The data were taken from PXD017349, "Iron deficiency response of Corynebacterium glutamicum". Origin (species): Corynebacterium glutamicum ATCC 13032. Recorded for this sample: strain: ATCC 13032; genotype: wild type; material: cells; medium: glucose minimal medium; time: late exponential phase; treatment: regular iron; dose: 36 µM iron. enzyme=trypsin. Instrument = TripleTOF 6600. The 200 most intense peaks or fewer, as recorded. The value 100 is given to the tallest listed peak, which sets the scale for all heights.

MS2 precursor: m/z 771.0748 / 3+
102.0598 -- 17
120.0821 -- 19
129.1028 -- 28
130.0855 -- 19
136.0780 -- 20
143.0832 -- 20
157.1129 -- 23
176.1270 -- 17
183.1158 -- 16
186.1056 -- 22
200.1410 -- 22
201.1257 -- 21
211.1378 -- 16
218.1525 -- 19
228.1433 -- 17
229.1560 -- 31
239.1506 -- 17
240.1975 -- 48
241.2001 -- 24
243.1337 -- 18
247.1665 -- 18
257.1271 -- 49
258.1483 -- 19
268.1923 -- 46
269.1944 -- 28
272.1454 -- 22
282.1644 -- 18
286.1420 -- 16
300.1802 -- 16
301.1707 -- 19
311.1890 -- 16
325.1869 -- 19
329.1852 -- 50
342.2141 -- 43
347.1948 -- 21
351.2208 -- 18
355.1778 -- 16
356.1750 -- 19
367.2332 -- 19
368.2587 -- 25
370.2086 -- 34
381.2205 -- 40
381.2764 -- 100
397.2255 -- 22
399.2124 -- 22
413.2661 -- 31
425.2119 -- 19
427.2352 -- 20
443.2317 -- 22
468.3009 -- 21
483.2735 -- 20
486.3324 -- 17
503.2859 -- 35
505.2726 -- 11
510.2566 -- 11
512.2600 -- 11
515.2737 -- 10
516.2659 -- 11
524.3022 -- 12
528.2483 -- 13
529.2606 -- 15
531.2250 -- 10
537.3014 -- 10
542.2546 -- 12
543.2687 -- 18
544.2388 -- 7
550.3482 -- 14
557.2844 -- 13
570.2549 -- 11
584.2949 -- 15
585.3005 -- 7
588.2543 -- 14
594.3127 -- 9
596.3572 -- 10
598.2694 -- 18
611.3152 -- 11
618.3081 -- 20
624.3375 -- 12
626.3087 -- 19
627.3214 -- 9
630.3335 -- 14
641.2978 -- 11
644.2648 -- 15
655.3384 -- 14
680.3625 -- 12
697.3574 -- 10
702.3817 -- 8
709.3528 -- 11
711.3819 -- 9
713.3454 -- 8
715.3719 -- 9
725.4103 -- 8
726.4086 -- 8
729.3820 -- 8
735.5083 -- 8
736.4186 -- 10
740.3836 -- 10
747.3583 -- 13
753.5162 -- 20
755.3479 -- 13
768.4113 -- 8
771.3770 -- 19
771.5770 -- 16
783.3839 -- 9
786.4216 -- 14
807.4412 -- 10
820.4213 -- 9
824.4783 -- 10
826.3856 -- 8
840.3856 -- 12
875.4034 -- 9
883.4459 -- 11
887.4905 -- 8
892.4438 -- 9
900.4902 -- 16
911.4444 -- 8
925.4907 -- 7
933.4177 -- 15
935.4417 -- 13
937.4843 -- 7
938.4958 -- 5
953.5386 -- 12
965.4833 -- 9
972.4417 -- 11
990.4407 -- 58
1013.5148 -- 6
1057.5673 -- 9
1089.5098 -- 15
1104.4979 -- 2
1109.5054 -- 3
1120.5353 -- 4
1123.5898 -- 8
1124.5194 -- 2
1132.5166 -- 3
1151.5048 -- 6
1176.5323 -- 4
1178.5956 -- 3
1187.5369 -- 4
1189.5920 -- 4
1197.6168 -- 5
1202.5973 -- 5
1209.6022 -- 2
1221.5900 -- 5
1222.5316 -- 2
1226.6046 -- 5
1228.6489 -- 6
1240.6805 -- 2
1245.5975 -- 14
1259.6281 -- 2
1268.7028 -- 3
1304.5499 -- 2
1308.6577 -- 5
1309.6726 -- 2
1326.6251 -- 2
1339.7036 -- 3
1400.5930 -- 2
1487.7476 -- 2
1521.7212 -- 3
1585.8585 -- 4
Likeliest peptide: AANIILEVEIGVVGGEEDGVEAK
P(correct): 99%
Other candidates: -
Modified residues: none; Calculated mass: 2310.1955 Da; Precursor error: +3.1 ppm; Bonds covered: 15 of 22; Source protein: Fructose-bisphosphate aldolase (fba, P19537); Observed mass: 2310.203 Da; Order not fixed by the main ion series: I5-E7, G11-V12, G15-E16, G19-V20, A22-K23
Peak identities: y1-H2O = 129.1028; y1-NH3 = 130.0855; b2 = 143.0832; y2-H2O = 200.1410; y2-NH3 = 201.1257; y2 = 218.1525; b3 = 257.1271; GVE internal = 286.1420; y3-H2O = 329.1852; a4 = 342.2141; y3 = 347.1948; b4 = 370.2086; y5 = 503.2859; y6 = 618.3081; b7 = 725.4103; y7 = 747.3583; b8 = 824.4783; y9 = 933.4177; b9 = 953.5386; y10-H2O = 972.4417; y10 = 990.4407; y11 = 1089.5098; y13 = 1245.5975; y15 = 1487.7476